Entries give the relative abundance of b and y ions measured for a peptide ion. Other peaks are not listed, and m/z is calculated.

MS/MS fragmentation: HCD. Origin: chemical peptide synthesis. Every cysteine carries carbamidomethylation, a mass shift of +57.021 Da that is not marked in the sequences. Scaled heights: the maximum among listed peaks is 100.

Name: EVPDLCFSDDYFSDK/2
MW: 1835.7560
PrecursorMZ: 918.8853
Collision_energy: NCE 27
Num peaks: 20
147.113 1 y1
229.118 3 b2
262.140 2 y2
326.171 8 b3
349.172 5 y3
496.240 4 y4
554.282 1 b5
642.248 1 y10^2+
659.304 3 y5
698.790 2 y11^2+
774.330 3 y6
804.830 100 y13^2+
854.364 1 y14^2+
889.357 3 y7
976.389 12 y8
1123.458 14 y9
1283.489 14 y10
1396.573 6 y11
1511.599 4 y12
1608.652 8 y13

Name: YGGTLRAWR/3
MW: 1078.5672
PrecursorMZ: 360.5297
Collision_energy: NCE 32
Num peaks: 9
175.119 19 y1
221.092 2 b2
294.672 2 y4^2+
351.214 4 y5^2+
361.198 6 y2
401.738 2 y6^2+
430.248 13 y7^2+
432.235 16 y3
458.759 100 y8^2+

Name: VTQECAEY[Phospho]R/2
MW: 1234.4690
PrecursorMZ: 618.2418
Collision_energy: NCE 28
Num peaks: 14
175.119 9 y1
201.123 25 b2
329.182 7 b3
389.633 15 y5^2+
418.149 34 y2
458.225 12 b4
518.184 36 y7^2+
547.191 40 y3
568.708 45 y8^2+
618.228 100 y4
778.259 79 y5
907.302 80 y6
1035.360 9 y7
1136.408 16 y8

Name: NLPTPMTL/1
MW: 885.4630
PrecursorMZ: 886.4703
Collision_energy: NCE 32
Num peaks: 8
228.134 15 b2
233.150 15 y2
325.187 10 b3
364.190 6 y3
461.243 100 y4
562.291 5 y5
659.343 36 y6
755.376 4 b7

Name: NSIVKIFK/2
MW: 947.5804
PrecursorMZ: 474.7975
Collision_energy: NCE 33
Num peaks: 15
147.113 52 y1
202.082 46 b2
294.181 53 y2
315.166 30 b3
317.718 4 y5^2+
374.260 10 y6^2+
407.265 37 y3
414.235 7 b4
417.776 33 y7^2+
535.360 42 y4
634.429 100 y5
655.414 9 b6
747.513 47 y6
802.482 4 b7
834.545 23 y7

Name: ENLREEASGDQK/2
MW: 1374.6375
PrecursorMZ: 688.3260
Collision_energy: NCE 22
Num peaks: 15
147.113 8 y1
275.171 100 y2
447.220 4 y4
513.278 2 b4
534.252 5 y5
605.289 7 y6
615.273 3 b11^2+
623.805 18 y11^2+
642.321 3 b5
734.332 3 y7
771.363 7 b6
842.400 6 b7
929.432 4 b8
1101.481 96 b10
1229.539 12 b11

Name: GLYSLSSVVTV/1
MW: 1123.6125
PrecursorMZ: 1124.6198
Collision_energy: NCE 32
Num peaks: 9
171.113 38 b2
219.134 28 y2
318.202 8 y3
334.176 77 b3
421.208 100 b4
534.292 44 b5
621.324 31 b6
708.356 22 b7
807.425 12 b8

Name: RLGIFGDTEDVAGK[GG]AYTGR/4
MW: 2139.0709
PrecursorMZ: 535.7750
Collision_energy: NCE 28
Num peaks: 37
175.119 4 y1
232.140 8 y2
270.192 1 b2
294.187 3 b5^2+
322.698 2 b6^2+
327.214 9 b3
333.188 24 y3
380.211 2 b7^2+
405.217 8 y6^2+
430.735 6 b8^2+
433.728 13 y7^2+
440.298 100 b4
461.228 2 y12^3+
469.246 23 y8^2+
495.256 2 b9^2+
496.251 36 y4
518.780 9 y9^2+
552.770 3 b10^2+
567.289 49 y5
567.601 5 y15^3+
576.294 24 y10^2+
587.366 29 b5
640.815 14 y11^2+
644.388 15 b6
691.339 13 y12^2+
748.852 7 y13^2+
759.415 23 b7
777.363 23 y14^2+
809.426 6 y6
850.897 2 y15^2+
860.462 6 b8
866.448 26 y7
937.485 28 y8
989.505 2 b9
1036.553 3 y9
1104.532 7 b10
1151.580 4 y10

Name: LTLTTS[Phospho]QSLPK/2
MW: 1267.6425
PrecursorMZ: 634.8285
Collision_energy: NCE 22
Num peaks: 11
147.113 16 y1
215.139 44 b2
244.166 100 y2
429.271 18 b4
527.763 54 y9^2+
578.286 23 y10^2+
739.339 8 y6
840.386 32 y7
941.434 59 y8
1025.491 17 b9
1054.518 41 y9

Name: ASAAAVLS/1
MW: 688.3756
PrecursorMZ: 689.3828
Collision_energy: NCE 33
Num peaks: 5
230.114 25 b3
301.151 70 b4
372.188 100 b5
471.256 53 b6
584.340 10 b7